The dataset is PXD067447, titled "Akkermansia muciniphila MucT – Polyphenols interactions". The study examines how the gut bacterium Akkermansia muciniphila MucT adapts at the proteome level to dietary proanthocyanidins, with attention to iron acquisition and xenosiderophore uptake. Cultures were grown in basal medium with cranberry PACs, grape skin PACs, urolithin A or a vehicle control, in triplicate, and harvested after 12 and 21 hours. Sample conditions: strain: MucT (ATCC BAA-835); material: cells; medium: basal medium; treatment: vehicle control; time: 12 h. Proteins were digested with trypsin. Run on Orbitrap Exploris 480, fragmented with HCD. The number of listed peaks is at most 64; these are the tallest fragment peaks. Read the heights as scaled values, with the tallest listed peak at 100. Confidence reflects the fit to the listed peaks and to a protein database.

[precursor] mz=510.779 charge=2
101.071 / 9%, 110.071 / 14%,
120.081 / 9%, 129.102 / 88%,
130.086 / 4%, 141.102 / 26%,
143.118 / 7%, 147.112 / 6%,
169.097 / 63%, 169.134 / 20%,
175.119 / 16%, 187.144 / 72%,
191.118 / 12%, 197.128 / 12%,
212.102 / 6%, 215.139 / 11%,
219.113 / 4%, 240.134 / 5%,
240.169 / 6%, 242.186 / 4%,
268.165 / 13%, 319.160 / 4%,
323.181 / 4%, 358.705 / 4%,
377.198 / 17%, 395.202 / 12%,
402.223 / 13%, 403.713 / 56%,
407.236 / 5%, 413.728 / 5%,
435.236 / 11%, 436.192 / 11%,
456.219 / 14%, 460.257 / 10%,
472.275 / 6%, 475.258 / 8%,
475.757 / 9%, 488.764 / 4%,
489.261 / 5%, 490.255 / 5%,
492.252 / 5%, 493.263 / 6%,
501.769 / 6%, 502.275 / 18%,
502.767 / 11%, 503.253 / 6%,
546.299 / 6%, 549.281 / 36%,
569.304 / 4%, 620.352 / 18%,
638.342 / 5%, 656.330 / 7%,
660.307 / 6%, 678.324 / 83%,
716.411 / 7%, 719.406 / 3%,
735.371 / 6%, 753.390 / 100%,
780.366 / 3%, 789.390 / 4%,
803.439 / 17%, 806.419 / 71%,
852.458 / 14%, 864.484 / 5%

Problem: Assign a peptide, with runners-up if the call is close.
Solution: APVPSLHGKD - 99%

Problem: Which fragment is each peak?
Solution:
  319.160 y(3)+ +GKD
  456.219 y(4)+ +H
  569.304 y(5)+ +L
  656.330 y(6)+ +S
  753.390 y(7)+ +P
  377.198 y(7)++
  852.458 y(8)+ +V
  475.258 y(9)++ +P
  169.097 b(2)+ +AP
  268.165 b(3)+ +V
  735.371 y(7)-H2O+
  141.102 a(2)+
  240.169 a(3)+
  501.769 parent-H2O++
  323.181 internal HGK
  395.202 internal SLHG
  435.236 internal PSLH
  620.352 internal PSLHGK
  110.071 Imm-H
  475.757 y(9)++ M+1

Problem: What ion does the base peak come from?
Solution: The peak at m/z 753.390 is the ion y(7)+, which here means the last 7 residues (PSLHGKD), charge 1+.

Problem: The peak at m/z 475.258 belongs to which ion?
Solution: Assignment for m/z 475.258: y(9)++, i.e. the last 9 residues (PVPSLHGKD), charge 2+.

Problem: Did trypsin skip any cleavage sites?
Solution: No cut occurred after K9, so the count is 1.

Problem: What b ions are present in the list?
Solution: b2 and b3.